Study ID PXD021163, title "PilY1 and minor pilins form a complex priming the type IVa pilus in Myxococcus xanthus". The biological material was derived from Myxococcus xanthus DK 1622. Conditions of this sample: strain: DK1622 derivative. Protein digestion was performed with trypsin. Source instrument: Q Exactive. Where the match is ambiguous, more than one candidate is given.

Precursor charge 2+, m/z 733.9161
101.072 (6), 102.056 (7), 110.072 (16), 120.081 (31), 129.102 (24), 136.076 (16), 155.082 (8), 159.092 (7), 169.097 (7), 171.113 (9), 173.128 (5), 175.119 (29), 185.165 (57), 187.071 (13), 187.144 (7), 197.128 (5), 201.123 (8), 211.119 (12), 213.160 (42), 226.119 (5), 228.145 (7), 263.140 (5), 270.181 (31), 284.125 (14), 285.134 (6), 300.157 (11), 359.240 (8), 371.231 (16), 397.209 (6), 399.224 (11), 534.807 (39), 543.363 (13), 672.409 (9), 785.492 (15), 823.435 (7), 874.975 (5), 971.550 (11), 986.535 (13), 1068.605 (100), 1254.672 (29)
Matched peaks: {"y1": 175.12, "y3": 359.24, "y5": 543.36, "y6": 672.41, "y7": 785.49, "y9": 971.55, "y10": 1068.61, "y10++": 534.81, "y12": 1254.67, "b2": 213.16, "b3": 270.18, "b4": 399.22, "y2-H2O": 228.15, "a2": 185.17, "a4": 371.23, "internal PG": 155.08, "internal LG": 171.11, "internal GE": 187.07, "internal GEP": 284.13, "internal LGE": 300.16, "internal LGEP": 397.21, "immonium E": 102.06}
Top hit: VLGEPGELEALLAR (firm, 99%)
Modified residues: none; Calculated mass: 1465.8140 Da; Explained intensity: 72%; Bond coverage: 9 of 13; Observed mass: 1465.818 Da